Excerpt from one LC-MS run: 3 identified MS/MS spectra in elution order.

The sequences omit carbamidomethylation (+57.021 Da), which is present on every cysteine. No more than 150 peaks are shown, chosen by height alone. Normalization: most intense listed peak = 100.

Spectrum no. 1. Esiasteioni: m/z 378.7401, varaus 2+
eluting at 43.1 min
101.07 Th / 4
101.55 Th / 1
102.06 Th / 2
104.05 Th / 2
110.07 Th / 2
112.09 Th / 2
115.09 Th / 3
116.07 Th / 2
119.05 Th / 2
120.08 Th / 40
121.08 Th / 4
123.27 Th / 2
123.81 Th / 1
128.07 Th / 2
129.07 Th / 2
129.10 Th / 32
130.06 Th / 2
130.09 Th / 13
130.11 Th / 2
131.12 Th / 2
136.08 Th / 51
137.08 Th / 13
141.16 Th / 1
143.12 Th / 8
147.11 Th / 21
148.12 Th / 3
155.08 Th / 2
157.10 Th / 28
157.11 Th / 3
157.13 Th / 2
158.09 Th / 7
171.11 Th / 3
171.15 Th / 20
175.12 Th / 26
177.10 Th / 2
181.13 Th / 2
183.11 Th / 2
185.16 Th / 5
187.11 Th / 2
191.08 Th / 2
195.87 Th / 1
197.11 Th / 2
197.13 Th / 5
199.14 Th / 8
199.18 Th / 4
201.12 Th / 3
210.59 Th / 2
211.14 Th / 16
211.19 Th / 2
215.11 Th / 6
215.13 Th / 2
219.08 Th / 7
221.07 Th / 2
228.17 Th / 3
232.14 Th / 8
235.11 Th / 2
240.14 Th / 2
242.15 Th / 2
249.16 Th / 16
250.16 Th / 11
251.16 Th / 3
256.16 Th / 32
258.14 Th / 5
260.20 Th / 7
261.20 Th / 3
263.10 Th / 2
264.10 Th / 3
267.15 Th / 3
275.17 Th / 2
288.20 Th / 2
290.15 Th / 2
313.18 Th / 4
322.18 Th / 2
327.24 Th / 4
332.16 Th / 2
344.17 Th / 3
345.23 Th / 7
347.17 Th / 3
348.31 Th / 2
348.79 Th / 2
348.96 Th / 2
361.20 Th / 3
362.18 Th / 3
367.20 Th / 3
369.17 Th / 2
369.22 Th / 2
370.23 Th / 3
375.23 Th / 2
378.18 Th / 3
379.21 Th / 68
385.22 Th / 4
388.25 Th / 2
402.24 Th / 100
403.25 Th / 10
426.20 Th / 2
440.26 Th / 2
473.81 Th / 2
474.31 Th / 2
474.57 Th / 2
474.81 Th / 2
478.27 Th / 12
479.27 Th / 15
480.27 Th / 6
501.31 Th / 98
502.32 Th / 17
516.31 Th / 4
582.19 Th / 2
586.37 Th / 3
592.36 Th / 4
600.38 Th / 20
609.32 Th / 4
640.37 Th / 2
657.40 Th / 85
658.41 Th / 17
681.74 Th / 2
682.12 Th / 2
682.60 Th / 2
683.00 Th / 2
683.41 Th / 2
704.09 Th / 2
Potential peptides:
1. VGVVGLGR (0.99)
PTMs: none
Measured neutral mass: 755.466 Da
Stretches of unproven order: none
Fragment matches:
112.09,R-NH3 immonium
129.10,a2+
130.11,a2+ isotope
143.12,int(GL-CO)
157.10,b2+
157.11,y1-H2O+
158.09,y1-NH3+
171.11,int(GL)
171.15,int(VV-CO)
175.12,y1+
199.14,int(VV)
215.11,y2-NH3+
228.17,a3+
232.14,y2+
251.16,y5++
256.16,b3+
313.18,int(GVVG)
345.23,y3+
370.23,parent-NH3++
385.22,y4-NH3+
402.24,y4+
403.25,y4+ isotope
501.31,y5+
502.32,y5+ isotope
600.38,y6+
640.37,y7-NH3+
657.40,y7+
658.41,y7+ isotope

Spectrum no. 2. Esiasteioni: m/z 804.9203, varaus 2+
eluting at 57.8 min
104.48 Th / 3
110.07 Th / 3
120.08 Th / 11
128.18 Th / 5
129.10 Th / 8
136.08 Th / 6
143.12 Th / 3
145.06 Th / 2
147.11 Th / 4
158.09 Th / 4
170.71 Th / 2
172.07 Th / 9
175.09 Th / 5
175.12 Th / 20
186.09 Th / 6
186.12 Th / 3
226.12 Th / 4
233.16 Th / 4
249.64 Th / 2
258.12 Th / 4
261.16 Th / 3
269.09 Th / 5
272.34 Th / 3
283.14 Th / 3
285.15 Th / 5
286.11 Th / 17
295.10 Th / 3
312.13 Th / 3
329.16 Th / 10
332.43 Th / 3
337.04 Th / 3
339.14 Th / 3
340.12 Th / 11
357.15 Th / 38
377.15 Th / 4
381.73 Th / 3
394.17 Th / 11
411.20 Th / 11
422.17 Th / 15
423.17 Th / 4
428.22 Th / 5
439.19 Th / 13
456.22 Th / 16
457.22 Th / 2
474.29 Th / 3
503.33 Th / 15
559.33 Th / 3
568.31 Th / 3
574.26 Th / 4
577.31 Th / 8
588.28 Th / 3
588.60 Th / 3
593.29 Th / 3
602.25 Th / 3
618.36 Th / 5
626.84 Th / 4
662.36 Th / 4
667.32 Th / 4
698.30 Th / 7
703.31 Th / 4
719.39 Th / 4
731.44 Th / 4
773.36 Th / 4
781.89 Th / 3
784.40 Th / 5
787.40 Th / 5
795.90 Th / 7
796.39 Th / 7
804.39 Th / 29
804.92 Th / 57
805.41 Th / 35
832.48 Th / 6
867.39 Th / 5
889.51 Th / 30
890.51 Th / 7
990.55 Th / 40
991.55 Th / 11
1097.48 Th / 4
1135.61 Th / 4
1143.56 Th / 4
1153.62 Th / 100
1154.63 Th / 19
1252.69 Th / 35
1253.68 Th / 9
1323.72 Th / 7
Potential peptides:
1. GNNAVYTGTLDSLKR (0.99)
PTMs: none
Measured neutral mass: 1607.826 Da
Stretches of unproven order: G1-N2, S12-K14
Fragment matches:
136.08,Y immonium
158.09,y1-NH3+
172.07,b2+
175.12,y1+
186.09,int(NA)
258.12,a3+
269.09,b3-NH3+
285.15,int(NAV)
286.11,b3+
329.16,a4+
339.14,b4-H2O+
340.12,b4-NH3+
357.15,b4+
428.22,a5+
439.19,b5-NH3+
456.22,b5+
457.22,b5+ isotope
503.33,y4+
568.31,y10-H2O++
577.31,y10++
602.25,b6-NH3+
618.36,y5+
626.84,y11++
662.36,y12++
719.39,y13++
731.44,y6+
804.92,parent++
832.48,y7+
889.51,y8+
890.51,y8+ isotope
990.55,y9+
991.55,y9+ isotope
1135.61,y10-H2O+
1153.62,y10+
1154.63,y10+ isotope
1252.69,y11+
1323.72,y12+

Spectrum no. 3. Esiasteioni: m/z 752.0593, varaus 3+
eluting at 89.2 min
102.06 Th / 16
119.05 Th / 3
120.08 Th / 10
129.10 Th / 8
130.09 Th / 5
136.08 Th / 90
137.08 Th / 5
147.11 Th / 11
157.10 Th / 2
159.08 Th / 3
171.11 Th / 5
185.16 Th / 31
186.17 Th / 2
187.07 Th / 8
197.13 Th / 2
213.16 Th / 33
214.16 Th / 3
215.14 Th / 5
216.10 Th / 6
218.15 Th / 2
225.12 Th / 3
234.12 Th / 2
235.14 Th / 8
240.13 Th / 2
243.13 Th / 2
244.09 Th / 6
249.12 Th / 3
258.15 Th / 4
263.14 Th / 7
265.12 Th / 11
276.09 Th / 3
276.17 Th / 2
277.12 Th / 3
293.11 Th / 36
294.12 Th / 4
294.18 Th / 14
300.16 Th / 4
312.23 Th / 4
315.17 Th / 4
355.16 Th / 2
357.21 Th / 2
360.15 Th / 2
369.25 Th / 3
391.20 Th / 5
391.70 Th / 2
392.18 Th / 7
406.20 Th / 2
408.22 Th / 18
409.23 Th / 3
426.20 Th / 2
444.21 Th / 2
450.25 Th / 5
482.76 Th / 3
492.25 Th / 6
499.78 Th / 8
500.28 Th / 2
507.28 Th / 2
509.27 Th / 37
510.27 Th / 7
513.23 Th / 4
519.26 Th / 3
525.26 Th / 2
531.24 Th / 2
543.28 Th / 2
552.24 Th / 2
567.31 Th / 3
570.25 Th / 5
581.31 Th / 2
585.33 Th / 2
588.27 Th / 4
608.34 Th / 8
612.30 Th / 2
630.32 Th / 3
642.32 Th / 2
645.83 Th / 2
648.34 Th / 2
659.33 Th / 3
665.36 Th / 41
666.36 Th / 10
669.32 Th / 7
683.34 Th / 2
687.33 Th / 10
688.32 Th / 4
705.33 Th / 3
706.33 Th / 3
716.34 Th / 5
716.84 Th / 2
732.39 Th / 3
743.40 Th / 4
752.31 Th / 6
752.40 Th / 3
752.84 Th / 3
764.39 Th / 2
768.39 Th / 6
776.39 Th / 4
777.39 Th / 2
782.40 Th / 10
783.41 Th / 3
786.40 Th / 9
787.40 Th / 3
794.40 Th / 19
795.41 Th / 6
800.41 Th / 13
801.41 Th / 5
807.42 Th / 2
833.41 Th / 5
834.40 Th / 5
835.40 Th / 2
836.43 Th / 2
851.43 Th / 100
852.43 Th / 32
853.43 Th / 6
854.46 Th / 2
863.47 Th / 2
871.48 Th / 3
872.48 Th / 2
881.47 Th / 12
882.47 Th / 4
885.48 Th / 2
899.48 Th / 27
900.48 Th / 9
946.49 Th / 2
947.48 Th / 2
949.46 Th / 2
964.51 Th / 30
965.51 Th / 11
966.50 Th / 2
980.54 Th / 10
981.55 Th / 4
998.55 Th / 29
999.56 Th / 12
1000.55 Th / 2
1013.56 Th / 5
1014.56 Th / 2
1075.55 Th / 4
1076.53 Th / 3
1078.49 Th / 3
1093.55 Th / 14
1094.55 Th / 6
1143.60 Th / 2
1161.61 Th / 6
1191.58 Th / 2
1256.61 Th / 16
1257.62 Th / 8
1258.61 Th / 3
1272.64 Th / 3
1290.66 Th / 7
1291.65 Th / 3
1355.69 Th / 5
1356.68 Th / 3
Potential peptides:
1. LVVGSEGTGVVYELGEGVTNFK (0.99)
PTMs: none
Measured neutral mass: 2253.156 Da
Stretches of unproven order: L1-V2, S5-G9
Fragment matches:
102.06,E immonium
120.08,F immonium
129.10,y1-H2O+
130.09,y1-NH3+
136.08,Y immonium
137.08,Y immonium isotope
147.11,y1+
157.10,int(VG)
159.08,int(GT)
171.11,int(LG)
185.16,a2+
186.17,a2+ isotope
187.07,int(EG)
213.16,b2+
214.16,b2+ isotope
215.14,int(EL-CO)
216.10,int(TN)
225.12,int(EL-H2O)
235.14,int(VY-CO)
240.13,int(TGV-H2O)
243.13,int(EL)
244.09,int(GEG)
258.15,int(TGV)
263.14,int(VY)
265.12,int(YE-CO)
276.17,y2-H2O+
293.11,int(YE)
294.12,int(YE) isotope
294.18,y2+
300.16,int(ELG)
312.23,b3+
315.17,int(VTN)
357.21,int(TGVV)
369.25,b4+
391.20,y3-NH3+
392.18,int(VYE)
406.20,int(YEL)
408.22,y3+
409.23,y3+ isotope
482.76,y9++
492.25,y4-NH3+
509.27,y4+
510.27,y4+ isotope
567.31,b6-H2O+
608.34,y5+
648.34,y6-NH3+
665.36,y6+
666.36,y6+ isotope
776.39,y7-H2O+
777.39,y7-H2O+ isotope
782.40,b9-H2O+
783.41,b9-H2O+ isotope
794.40,y7+
795.41,y7+ isotope
800.41,b9+
801.41,b9+ isotope
833.41,y8-H2O+
834.40,y8-NH3+
835.40,y8-NH3+ isotope
851.43,y8+
852.43,y8+ isotope
853.43,y8+ 2nd isotope
871.48,a10+
872.48,a10+ isotope
881.47,b10-H2O+
882.47,b10-H2O+ isotope
899.48,b10+
900.48,b10+ isotope
946.49,y9-H2O+
947.48,y9-NH3+
964.51,y9+
965.51,y9+ isotope
980.54,b11-H2O+
981.55,b11-H2O+ isotope
998.55,b11+
999.56,b11+ isotope
1000.55,b11+ 2nd isotope
1075.55,y10-H2O+
1076.53,y10-NH3+
1093.55,y10+
1094.55,y10+ isotope
1143.60,b12-H2O+
1161.61,b12+
1256.61,y11+
1257.62,y11+ isotope
1258.61,y11+ 2nd isotope
1272.64,b13-H2O+
1290.66,b13+
1291.65,b13+ isotope
1355.69,y12+

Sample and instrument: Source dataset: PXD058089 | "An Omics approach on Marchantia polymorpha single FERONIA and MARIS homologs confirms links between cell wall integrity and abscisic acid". The sample was sourced from Marchantia polymorpha. Sample details: run type: fraction series; material: thallus with rhizoids; pooled conditions: Tak-1, Tak-2, Mpfer-1, Mpmri-1; extract: strong cation exchange fractionation; fraction: SCX fraction 7. Enzymatic digestion was performed using trypsin. The instrument was Q Exactive Plus, and the fragmentation method was HCD.